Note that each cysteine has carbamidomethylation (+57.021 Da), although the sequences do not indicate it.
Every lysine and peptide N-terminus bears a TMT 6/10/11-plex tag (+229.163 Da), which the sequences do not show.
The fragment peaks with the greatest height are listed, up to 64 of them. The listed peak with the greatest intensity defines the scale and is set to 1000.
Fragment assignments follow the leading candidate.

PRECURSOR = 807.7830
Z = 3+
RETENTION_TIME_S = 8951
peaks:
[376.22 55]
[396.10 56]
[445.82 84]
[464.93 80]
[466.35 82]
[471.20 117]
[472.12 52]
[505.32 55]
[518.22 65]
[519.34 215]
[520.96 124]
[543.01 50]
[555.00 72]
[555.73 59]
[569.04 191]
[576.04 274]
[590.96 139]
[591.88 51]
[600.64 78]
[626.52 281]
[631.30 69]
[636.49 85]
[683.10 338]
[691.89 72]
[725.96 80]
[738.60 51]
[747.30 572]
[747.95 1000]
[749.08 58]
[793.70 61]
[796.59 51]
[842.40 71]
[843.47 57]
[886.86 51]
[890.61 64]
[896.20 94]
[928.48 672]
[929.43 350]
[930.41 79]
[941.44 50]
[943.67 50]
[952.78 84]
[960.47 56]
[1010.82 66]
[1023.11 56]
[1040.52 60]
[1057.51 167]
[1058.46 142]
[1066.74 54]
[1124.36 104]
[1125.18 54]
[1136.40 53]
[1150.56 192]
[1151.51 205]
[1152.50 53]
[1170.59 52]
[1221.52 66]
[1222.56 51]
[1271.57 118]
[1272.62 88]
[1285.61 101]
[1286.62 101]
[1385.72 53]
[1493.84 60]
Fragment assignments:
m/z 518.22: y4
m/z 631.30: y5 +I
m/z 928.48: y8 +PTV
m/z 464.93: y8^2
m/z 1057.51: y9 +E
m/z 1170.59: y10 +L
m/z 1285.61: y11 +D
m/z 466.35: b2 +HV
m/z 890.61: b6
m/z 445.82: b6^2
m/z 519.34: b7^2 +F
m/z 569.04: b8^2 +V
m/z 626.52: b9^2 +D
m/z 683.10: b10^2 +L
m/z 1493.84: b11 +E
m/z 747.30: b11^2
m/z 896.20: b14^2 +PTV
m/z 952.78: b15^2 +I
m/z 1124.36: b18^2 +DEV
m/z 1040.52: y9-NH3
m/z 929.43: y8 iso1
m/z 1058.46: y9 iso1
m/z 1286.62: y11 iso1
Top candidate: HVPR(cit)AVFVDLEPTVIDEVR
Estimated probability: 0.85
Modifications: citrullination on R4; Error: +0.2 ppm; Matched intensity: 49%; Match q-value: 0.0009; Precursor neutral mass: 2420.327 Da; Residues whose order the peaks leave open: H1-V2, P3-V6, P12-V14, D16-V18

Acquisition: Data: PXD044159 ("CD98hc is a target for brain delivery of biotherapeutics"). Taxonomy: Homo sapiens. Digestion of the proteins employed trypsin. The peptide ions were fragmented by CID; the mass spectrometer was Orbitrap Fusion. Fragment masses are of low resolution, good to about 0.5 m/z.